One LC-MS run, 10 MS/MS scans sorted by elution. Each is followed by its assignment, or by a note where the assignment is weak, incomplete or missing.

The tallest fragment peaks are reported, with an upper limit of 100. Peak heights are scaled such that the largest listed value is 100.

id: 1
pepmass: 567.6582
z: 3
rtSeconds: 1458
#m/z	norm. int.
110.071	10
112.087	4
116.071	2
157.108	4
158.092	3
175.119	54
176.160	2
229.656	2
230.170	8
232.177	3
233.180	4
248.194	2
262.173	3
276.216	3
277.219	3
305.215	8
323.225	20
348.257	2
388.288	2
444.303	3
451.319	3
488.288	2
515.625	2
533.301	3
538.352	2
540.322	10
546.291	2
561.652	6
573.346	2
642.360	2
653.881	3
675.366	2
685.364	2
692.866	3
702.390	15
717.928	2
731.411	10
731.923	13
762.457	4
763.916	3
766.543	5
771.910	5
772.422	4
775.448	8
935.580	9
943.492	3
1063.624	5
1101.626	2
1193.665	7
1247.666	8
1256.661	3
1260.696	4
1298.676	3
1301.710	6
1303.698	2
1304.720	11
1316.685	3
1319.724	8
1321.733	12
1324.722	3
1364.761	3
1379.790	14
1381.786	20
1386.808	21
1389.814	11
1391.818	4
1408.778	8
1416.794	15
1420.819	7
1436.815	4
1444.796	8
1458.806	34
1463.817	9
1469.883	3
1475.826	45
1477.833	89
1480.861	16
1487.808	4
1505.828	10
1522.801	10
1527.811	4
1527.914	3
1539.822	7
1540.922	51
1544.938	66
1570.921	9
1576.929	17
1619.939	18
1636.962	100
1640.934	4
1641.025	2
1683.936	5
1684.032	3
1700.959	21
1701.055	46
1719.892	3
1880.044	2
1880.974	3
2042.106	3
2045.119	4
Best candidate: [TMTpro]-M[Oxidation]K[TMTpro]DEELRR (confidence 0.90)
Molecular formula: C59[13C]14H127N17[15N]4O22S
Monoisotopic mass: 1699.9536 Da
Error: -0.5 ppm
Explained intensity: 13%
Order not fixed by the main ion series: M1-D3, L6-R7
Fragment annotation:
- imm. R-NH3, 112.087
- y1-H2O, 157.108
- y1-NH3, 158.092
- y1, 175.119
- intact tag, 305.215
- y3, 444.303
- precursor-H2O³⁺, 561.652
- y4, 573.346
- y5-NH3, 685.364
- y5, 702.390
- b3-CH4SO, 935.580
- b5-CH4SO, 1193.665
- precursor, 1700.959

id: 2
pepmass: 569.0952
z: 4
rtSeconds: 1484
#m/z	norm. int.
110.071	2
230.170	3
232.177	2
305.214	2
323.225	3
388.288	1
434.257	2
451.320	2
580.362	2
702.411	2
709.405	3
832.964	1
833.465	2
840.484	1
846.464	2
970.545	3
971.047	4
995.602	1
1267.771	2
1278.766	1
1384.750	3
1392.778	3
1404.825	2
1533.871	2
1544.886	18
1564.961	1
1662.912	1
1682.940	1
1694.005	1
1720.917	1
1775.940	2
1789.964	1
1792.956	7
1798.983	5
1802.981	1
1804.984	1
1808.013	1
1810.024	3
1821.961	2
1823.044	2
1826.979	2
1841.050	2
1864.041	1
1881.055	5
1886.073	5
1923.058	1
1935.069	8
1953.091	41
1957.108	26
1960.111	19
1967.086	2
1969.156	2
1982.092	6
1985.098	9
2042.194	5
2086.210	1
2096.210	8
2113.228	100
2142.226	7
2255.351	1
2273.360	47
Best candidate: [TMTpro]-EK[TMTpro]EK[TMTpro]HEEK[TMTpro] (confidence 0.50); [TMTpro]-EEK[TMTpro]HK[TMTpro]EEK[TMTpro] (confidence 0.35)
Fragment annotation, taking the likeliest candidate:
- imm. H, 110.071
- intact tag, 305.214
- b1, 434.257
- y1, 451.320
- y2, 580.362
- y3, 709.405
- y4, 846.464
- b3, 995.602
- y5, 1278.766
- b5, 1564.961
- b6, 1694.005
- b7, 1823.044
- precursor, 2273.360

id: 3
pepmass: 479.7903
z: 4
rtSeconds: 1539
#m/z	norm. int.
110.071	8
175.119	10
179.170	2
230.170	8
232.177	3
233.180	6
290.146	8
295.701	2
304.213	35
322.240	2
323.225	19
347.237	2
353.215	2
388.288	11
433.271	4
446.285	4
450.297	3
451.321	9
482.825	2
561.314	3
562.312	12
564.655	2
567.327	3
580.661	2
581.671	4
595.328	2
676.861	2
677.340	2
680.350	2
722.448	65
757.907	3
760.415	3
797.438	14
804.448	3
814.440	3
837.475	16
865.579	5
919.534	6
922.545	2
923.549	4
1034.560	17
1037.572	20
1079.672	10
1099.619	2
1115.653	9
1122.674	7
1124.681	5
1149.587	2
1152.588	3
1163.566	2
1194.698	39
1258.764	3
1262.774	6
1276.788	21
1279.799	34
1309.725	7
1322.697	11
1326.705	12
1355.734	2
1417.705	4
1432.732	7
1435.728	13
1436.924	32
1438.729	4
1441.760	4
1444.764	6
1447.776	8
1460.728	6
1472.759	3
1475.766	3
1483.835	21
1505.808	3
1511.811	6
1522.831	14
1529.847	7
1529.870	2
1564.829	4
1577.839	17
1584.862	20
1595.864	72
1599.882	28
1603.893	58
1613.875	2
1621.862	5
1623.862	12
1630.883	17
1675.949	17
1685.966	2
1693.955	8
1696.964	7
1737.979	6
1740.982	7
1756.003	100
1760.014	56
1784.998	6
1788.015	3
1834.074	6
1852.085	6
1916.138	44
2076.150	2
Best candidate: [TMTpro]-QK[TMTpro]VDDDRK[TMTpro] (confidence 0.99)
Molecular formula: C64[13C]21H145N17[15N]6O25
Monoisotopic mass: 1915.1309 Da
Error: +0.6 ppm
Explained intensity: 21%
Order not fixed by the main ion series: none
Fragment annotation:
- y2-NH3²⁺, 295.701
- y2²⁺, 304.213
- y3-NH3²⁺, 353.215
- b1, 433.271
- y1, 451.321
- b3²⁺, 482.825
- y3, 722.448
- y4, 837.475
- b2, 865.579
- b4, 1079.672
- b5, 1194.698
- b6, 1309.725
- precursor, 1916.138

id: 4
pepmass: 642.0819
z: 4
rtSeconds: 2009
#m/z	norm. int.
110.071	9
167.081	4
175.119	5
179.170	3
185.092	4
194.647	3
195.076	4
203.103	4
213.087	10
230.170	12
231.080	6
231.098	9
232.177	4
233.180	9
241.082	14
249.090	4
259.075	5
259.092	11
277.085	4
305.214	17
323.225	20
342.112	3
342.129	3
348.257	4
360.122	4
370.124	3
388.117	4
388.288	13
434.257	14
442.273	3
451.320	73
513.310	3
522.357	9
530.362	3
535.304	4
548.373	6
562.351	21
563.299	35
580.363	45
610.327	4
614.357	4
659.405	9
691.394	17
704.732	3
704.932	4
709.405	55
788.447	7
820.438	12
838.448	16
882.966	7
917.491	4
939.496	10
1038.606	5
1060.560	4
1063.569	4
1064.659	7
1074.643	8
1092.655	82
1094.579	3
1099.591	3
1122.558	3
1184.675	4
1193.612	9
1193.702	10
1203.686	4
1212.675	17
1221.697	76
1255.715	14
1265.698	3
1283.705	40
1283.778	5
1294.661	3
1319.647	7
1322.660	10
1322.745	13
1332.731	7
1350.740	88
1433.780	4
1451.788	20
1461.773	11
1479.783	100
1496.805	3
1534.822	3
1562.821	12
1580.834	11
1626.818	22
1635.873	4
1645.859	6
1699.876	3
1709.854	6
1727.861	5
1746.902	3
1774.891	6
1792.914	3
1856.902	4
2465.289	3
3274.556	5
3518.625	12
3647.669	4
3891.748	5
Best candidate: [TMTpro]-EEPK[TMTpro]EEEM[Oxidation]TEEEK[TMTpro] (confidence 0.99)
Molecular formula: C90[13C]21H180N18[15N]6O41S
Monoisotopic mass: 2564.2985 Da
Error: -0.0 ppm
Explained intensity: 71%
Order not fixed by the main ion series: P3-K4
Fragment annotation:
- internal TE-CO, 203.103
- internal TE-H2O, 213.087
- internal M[Oxidation]T-H2O, 231.080
- internal TE, 231.098
- internal EE-H2O, 241.082
- internal M[Oxidation]T, 249.090
- internal EM[Oxidation]-H2O, 259.075
- internal EE, 259.092
- internal EM[Oxidation], 277.085
- intact tag, 305.214
- b1, 434.257
- y1, 451.320
- internal PK[TMTpro], 530.362
- a2, 535.304
- y2-H2O, 562.351
- b2, 563.299
- y2, 580.363
- internal EPK[TMTpro], 659.405
- y3-H2O, 691.394
- y3, 709.405
- internal EPK[TMTpro]E, 788.447
- y4-H2O, 820.438
- y4, 838.448
- internal PK[TMTpro]EEE, 917.491
- y5, 939.496
- a4, 1064.659
- b4-H2O, 1074.643
- b4, 1092.655
- a5, 1193.702
- b5-H2O, 1203.686
- b5, 1221.697
- a6, 1322.745
- b6-H2O, 1332.731
- b6, 1350.740
- a7, 1451.788
- b7-H2O, 1461.773
- b7, 1479.783
- b8-CH4SO, 1562.821
- b8, 1626.818
- a9, 1699.876
- b9-H2O, 1709.854
- b9, 1727.861
- b10-CH4SO, 1792.914
- b10, 1856.902

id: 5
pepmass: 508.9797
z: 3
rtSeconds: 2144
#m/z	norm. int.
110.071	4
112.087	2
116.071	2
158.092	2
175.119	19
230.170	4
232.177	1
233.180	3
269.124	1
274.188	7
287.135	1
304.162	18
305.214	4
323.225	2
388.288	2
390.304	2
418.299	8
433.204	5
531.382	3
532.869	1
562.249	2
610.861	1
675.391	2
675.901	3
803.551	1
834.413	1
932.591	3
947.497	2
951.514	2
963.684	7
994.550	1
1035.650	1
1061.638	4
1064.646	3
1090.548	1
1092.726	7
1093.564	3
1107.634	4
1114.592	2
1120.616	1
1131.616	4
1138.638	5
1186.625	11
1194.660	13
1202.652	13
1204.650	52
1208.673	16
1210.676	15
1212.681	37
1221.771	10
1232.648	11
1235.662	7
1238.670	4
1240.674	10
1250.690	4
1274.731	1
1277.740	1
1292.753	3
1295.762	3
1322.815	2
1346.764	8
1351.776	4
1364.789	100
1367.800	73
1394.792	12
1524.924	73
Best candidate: [TMTpro]-IIK[TMTpro]EEER (confidence 0.90)
Molecular formula: C55[13C]14H119N13[15N]4O20
Monoisotopic mass: 1523.9168 Da
Error: +0.3 ppm
Explained intensity: 26%
Order not fixed by the main ion series: none
Fragment annotation:
- imm. R-NH3, 112.087
- y1-NH3, 158.092
- y1, 175.119
- y2-NH3, 287.135
- y2, 304.162
- intact tag, 305.214
- a1, 390.304
- b1, 418.299
- y3, 433.204
- b2, 531.382
- y4, 562.249
- b3, 963.684
- y5, 994.550
- b4, 1092.726
- y6, 1107.634
- b5, 1221.771
- precursor, 1524.924

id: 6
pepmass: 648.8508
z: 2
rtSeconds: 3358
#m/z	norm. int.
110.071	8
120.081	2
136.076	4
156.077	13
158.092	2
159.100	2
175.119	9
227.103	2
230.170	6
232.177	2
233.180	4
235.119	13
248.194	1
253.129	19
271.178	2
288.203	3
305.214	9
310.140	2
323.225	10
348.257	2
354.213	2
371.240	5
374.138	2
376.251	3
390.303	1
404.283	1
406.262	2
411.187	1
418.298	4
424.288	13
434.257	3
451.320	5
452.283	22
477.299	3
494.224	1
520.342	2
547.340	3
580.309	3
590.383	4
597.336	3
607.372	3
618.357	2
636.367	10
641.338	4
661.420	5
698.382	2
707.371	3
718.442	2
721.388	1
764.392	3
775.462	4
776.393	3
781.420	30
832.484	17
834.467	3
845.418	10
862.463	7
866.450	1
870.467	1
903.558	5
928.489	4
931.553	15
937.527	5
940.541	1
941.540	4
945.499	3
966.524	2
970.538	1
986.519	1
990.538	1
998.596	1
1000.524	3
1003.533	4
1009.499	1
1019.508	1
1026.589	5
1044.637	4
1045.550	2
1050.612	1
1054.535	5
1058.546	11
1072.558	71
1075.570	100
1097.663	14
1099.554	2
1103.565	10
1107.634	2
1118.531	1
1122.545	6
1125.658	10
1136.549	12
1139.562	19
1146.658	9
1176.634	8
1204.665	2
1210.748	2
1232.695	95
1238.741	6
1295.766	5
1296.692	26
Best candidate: [TMTpro]-FPSPEM[Oxidation]IR (confidence 0.90)
Molecular formula: C52[13C]7H94N12[15N]2O16S
Monoisotopic mass: 1295.6868 Da
Error: +0.2 ppm
Explained intensity: 20%
Order not fixed by the main ion series: P2-S3, P4-E5
Fragment annotation:
- imm. F, 120.081
- y1-NH3, 158.092
- y1, 175.119
- y2-NH3, 271.178
- y2, 288.203
- intact tag, 305.214
- y3-CH4SO, 371.240
- a1, 424.288
- b1, 452.283
- y5-CH4SO, 597.336
- b3-H2O, 618.357
- b3, 636.367
- y7-CH4SO, 781.420
- a5, 834.467
- y7, 845.418
- b5, 862.463
- b6-CH4SO, 945.499
- b6, 1009.499
- precursor, 1296.692

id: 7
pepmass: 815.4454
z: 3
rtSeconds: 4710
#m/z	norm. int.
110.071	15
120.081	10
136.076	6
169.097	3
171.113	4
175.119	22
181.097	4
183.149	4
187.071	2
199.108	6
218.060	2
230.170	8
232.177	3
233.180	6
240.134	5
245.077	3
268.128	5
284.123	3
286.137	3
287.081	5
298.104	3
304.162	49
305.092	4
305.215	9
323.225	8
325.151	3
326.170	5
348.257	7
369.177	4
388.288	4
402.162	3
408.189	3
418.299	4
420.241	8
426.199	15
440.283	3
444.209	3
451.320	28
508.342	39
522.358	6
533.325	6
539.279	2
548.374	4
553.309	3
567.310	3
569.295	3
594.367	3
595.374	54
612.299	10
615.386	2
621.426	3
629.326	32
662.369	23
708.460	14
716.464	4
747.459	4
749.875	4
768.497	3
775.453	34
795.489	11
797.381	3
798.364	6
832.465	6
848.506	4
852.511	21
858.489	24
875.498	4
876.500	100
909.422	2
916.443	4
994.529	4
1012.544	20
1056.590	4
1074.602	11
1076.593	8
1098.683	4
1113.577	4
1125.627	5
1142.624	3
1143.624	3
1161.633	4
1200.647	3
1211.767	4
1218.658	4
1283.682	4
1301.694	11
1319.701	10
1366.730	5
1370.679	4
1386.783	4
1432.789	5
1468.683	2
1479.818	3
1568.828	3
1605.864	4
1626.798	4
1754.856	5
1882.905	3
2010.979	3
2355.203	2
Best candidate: [TMTpro]-DLELTPTSGTLC[Carbamidomethyl]GSLSGK[TMTpro] (confidence 0.99)
Molecular formula: C92[13C]14H180N22[15N]4O36S
Monoisotopic mass: 2443.3125 Da
Error: +0.7 ppm
Explained intensity: 56%
Order not fixed by the main ion series: P6-T7
Fragment annotation:
- internal TP-CO, 171.113
- internal TP-H2O, 181.097
- internal TP, 199.108
- internal C[Carbamidomethyl]G, 218.060
- internal C[Carbamidomethyl]GS-H2O, 287.081
- internal C[Carbamidomethyl]GS, 305.092
- intact tag, 305.215
- b1, 420.241
- internal PTSGT, 444.209
- y1, 451.320
- y2, 508.342
- b2, 533.325
- y3, 595.374
- b3, 662.369
- y4, 708.460
- a4, 747.459
- b4, 775.453
- y5, 795.489
- a5, 848.506
- y6, 852.511
- b5-H2O, 858.489
- b5, 876.500
- y7-H2O, 994.529
- y7, 1012.544
- b7-H2O, 1056.590
- b7, 1074.602
- y8, 1125.627
- b8-H2O, 1143.624
- b8, 1161.633
- b9-H2O, 1200.647
- b9, 1218.658
- b10-H2O, 1301.694
- b10, 1319.701
- b11, 1432.789
- y13, 1568.828

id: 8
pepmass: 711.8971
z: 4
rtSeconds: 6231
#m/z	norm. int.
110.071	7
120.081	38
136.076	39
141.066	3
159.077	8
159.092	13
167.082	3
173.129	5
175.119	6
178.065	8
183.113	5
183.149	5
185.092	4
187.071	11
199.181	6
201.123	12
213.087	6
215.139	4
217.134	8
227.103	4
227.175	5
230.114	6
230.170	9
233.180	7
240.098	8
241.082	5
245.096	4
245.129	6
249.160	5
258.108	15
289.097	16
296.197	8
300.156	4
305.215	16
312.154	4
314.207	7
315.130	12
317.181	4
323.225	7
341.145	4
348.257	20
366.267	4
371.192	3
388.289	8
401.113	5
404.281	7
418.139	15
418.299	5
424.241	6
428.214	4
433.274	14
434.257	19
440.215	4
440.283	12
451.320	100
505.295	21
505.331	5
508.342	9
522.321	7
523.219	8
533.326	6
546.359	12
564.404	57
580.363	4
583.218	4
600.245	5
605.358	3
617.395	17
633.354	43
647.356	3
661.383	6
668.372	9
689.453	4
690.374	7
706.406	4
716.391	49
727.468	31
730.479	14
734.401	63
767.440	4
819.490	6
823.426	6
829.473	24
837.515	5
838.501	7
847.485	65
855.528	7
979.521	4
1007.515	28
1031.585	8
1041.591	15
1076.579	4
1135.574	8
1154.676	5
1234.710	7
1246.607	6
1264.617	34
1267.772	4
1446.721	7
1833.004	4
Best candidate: [TMTpro]-EAQTLC[Carbamidomethyl]QELSLLIGEQYLK[TMTpro] (confidence 0.99)
Molecular formula: C114[13C]14H212N26[15N]4O39S
Monoisotopic mass: 2843.5600 Da
Error: -0.2 ppm
Explained intensity: 67%
Order not fixed by the main ion series: L9-L12, G14-E15
Fragment annotation:
- imm. Y, 136.076
- internal GE-CO, 159.077
- internal LS-CO, 173.129
- internal LS-H2O, 183.113
- internal GE, 187.071
- internal LL-CO, 199.181
- internal LS, 201.123
- internal TL, 215.139
- internal LL, 227.175
- internal QT, 230.114
- internal QE-H2O, 240.098
- internal QE, 258.108
- internal C[Carbamidomethyl]Q, 289.097
- internal LSL-H2O, 296.197
- internal IGE, 300.156
- intact tag, 305.215
- internal LSL, 314.207
- internal GEQ, 315.130
- internal QEL, 371.192
- internal C[Carbamidomethyl]QE, 418.139
- internal IGEQ, 428.214
- b1, 434.257
- y1, 451.320
- b2, 505.295
- y2, 564.404
- a3, 605.358
- b3, 633.354
- a4, 706.406
- b4-H2O, 716.391
- y3, 727.468
- b4, 734.401
- a5, 819.490
- b5-H2O, 829.473
- y4-H2O, 837.515
- y4-NH3, 838.501
- b5, 847.485
- y4, 855.528
- a6, 979.521
- b6, 1007.515
- y6, 1041.591
- b7, 1135.574
- y7, 1154.676
- b8-H2O, 1246.607
- b8, 1264.617
- b10-H2O, 1446.721

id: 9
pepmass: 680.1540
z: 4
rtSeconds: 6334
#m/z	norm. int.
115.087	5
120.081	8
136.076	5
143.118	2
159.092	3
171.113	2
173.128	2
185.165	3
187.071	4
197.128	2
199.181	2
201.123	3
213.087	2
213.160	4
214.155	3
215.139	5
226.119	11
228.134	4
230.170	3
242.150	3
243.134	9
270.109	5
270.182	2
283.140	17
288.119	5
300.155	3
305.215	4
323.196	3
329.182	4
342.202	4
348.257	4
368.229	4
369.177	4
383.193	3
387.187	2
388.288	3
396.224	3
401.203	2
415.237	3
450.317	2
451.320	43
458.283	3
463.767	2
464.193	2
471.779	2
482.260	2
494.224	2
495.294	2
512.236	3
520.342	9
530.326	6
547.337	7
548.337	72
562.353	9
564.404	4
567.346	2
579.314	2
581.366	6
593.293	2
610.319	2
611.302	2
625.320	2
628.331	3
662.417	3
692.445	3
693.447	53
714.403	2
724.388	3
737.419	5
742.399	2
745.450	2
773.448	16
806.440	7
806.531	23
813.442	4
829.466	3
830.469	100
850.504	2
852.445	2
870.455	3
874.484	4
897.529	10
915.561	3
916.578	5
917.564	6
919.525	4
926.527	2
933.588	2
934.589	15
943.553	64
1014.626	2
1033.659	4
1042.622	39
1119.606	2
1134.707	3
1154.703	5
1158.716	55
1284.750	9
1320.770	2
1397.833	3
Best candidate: [TMTpro]-GSVPQGLVLEIGETVQILEK[TMTpro] (confidence 0.99)
Molecular formula: C110[13C]14H211N25[15N]4O37
Monoisotopic mass: 2716.5872 Da
Error: -0.1 ppm
Explained intensity: 73%
Order not fixed by the main ion series: G1-V3, P4-Q5, L9-E10, G12-E13, L18-E19
Fragment annotation:
- internal GL-CO, 143.118
- internal GL, 171.113
- internal TV-CO, 173.128
- internal LV-CO, 185.165
- internal GE, 187.071
- internal VP, 197.128
- internal TV, 201.123
- internal LV, 213.160
- internal QI-CO, 214.155
- internal LE-CO, 215.139
- internal PQ, 226.119
- internal VQ, 228.134
- internal QI, 242.150
- internal LE, 243.134
- internal GET-H2O, 270.109
- internal GLV, 270.182
- internal PQG, 283.140
- internal GET, 288.119
- internal EIG, 300.155
- intact tag, 305.215
- internal TVQ, 329.182
- internal VLE, 342.202
- internal GETV, 387.187
- internal PQGL, 396.224
- internal IGET, 401.203
- y1, 451.320
- internal PQGLV, 495.294
- a3, 520.342
- b3-H2O, 530.326
- b3, 548.337
- y2-H2O, 562.353
- y3, 693.447
- a5, 745.450
- b5, 773.448
- y4, 806.531
- b6-NH3, 813.442
- b6, 830.469
- a7, 915.561
- y5-H2O, 916.578
- y5-NH3, 917.564
- b7-NH3, 926.527
- y5, 934.589
- b7, 943.553
- a8, 1014.626
- y6, 1033.659
- b8, 1042.622
- y7, 1134.707
- b10, 1284.750
- y9, 1320.770
- b11, 1397.833

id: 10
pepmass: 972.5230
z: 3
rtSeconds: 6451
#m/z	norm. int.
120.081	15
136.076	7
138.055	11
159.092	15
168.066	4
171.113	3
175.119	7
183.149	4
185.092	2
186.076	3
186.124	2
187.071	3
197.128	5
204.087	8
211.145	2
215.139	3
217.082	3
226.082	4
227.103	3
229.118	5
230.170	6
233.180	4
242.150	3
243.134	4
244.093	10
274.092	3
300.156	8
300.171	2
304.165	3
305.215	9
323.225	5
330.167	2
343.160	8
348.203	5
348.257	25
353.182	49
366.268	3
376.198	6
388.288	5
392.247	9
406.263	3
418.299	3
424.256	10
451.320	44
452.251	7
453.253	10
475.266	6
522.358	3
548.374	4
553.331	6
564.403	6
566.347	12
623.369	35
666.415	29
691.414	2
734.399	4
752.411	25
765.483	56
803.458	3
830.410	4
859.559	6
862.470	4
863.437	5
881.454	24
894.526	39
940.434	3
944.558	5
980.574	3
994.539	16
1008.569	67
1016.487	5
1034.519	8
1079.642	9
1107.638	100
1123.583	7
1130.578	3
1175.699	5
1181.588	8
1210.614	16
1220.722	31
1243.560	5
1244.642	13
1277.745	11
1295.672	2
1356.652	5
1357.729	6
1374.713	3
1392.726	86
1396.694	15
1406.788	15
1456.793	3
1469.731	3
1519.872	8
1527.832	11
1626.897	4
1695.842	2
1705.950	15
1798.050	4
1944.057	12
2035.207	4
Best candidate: [TMTpro]-TFLVENVIGEIWSELEEGDK[TMTpro] (confidence 0.99)
Molecular formula: C120[13C]14H209N25[15N]4O42
Monoisotopic mass: 2914.5461 Da
Error: +0.4 ppm
Explained intensity: 61%
Order not fixed by the main ion series: none
Fragment annotation:
- imm. F, 120.081
- imm. W, 159.092
- internal IG, 171.113
- internal GE, 187.071
- internal EI-CO, 215.139
- internal SE, 217.082
- internal EN-H2O, 226.082
- internal VE, 229.118
- internal EI, 243.134
- internal EN, 244.093
- internal IGE, 300.156
- internal IW, 300.171
- intact tag, 305.215
- internal SEL, 330.167
- internal VEN, 343.160
- b1, 406.263
- y1, 451.320
- b2, 553.331
- y2, 566.347
- y3, 623.369
- b3, 666.415
- y4-H2O, 734.399
- y4, 752.411
- b4, 765.483
- y5-H2O, 863.437
- y5, 881.454
- b5, 894.526
- a6, 980.574
- y6, 994.539
- b6, 1008.569
- a7, 1079.642
- b7, 1107.638
- y7, 1123.583
- y8, 1210.614
- b8, 1220.722
- b9, 1277.745
- y9, 1396.694
- b10, 1406.788
- b11, 1519.872
- y12, 1695.842
- b12, 1705.950

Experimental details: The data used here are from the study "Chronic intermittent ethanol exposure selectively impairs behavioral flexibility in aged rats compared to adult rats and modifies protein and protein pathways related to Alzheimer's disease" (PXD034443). Species: Rattus norvegicus. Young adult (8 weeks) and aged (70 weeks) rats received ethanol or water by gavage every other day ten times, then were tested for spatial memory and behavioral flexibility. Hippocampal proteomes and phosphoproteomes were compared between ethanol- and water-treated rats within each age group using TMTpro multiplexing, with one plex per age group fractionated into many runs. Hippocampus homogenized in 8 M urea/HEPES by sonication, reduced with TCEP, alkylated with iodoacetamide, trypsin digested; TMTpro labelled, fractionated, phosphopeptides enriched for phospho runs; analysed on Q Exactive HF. Conditions of this sample: material: hippocampus; time: aged (70 weeks old at start); tmt mix: ethanol gavage and water gavage rats; fraction: 4. The protease used was trypsin. Analysis was carried out on Q Exactive HF.